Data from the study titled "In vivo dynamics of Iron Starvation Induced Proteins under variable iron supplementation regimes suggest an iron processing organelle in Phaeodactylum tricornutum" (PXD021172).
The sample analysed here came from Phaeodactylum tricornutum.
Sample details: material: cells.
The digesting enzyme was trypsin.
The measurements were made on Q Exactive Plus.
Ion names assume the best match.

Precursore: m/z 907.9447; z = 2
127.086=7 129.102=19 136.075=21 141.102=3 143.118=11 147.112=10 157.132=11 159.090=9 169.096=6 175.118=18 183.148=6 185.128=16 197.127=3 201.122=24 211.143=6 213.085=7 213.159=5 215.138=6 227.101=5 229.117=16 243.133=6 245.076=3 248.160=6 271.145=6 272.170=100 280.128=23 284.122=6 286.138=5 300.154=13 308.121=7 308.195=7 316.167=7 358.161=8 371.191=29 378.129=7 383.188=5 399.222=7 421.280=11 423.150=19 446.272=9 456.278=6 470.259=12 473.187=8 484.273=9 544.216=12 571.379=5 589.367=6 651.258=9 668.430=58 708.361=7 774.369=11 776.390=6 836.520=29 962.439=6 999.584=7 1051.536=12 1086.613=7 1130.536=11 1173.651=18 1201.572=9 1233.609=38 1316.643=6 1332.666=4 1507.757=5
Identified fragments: {"y1": 147.112, "y4": 446.272, "y6": 708.361, "y9": 1051.536, "y13": 1507.757, "b2": 308.121, "b3": 423.150, "b5": 651.258, "y1-H2O": 129.102, "a2": 280.128, "immonium Y": 136.075}
Top candidate: (cam)-SYDLDITEIFDGNKK, probability 65%; something else, probability 35%